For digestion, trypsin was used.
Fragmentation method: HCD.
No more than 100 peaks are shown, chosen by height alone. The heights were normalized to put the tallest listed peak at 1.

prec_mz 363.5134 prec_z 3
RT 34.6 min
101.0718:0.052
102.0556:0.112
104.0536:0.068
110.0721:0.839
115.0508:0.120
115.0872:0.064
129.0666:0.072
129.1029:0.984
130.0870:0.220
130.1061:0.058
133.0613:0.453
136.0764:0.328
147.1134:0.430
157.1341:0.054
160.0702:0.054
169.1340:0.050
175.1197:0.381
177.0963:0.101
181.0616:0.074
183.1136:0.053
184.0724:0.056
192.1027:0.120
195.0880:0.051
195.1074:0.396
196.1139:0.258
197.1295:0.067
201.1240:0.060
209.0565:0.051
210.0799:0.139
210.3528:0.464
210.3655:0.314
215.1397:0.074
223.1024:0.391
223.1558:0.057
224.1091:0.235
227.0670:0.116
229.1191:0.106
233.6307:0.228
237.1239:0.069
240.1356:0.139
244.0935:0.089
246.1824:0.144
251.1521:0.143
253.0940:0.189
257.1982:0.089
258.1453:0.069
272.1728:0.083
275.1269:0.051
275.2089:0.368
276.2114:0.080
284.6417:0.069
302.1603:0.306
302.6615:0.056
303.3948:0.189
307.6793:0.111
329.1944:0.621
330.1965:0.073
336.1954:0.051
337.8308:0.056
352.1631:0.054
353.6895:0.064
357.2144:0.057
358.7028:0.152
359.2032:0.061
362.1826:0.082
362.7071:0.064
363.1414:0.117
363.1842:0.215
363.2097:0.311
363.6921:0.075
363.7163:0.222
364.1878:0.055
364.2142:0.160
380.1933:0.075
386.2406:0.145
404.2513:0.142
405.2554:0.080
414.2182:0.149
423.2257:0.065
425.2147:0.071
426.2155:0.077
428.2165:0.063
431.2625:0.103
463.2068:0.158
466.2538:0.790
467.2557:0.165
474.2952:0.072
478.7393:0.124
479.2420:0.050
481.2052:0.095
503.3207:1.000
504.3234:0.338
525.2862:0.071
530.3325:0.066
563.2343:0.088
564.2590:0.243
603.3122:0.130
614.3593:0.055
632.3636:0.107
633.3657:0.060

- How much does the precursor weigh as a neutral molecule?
  1087.518 Da, found by subtracting 1.00728 from the m/z and multiplying the difference by 3.

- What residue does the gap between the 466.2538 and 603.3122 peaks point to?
  gap=137.0584; residue=histidine (H); residue mass=137.0589

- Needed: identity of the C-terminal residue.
  Arginine, written R.

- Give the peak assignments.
  y1 +R (175.1197); y2 +P (272.1728); y3 +G (329.1944); y4 +H (466.2538); y4^2 (233.6307); y5 +H (603.3122); y5^2 (302.1603); y6^2 +L (358.7028); y7^2 +E (423.2257); b2 +DQ (244.0935); y7-H2O^2 (414.2182); y8-NH3^2 (478.7393); b2-NH3 (227.0670); int ELH-H2O (362.1826); int ELH (380.1933); immonium Q (101.0718); immonium E (102.0556); immonium H (110.0721); y5^2+i (302.6615); y3+i (330.1965); y6^2+i (359.2032); y4+i (467.2557); y8-NH3^2+i (479.2420)

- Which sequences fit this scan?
  - DQELHHGPR | very strong

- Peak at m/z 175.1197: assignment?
  The signal at m/z 175.1197 is annotated y1: the last residue (R), charge 1+.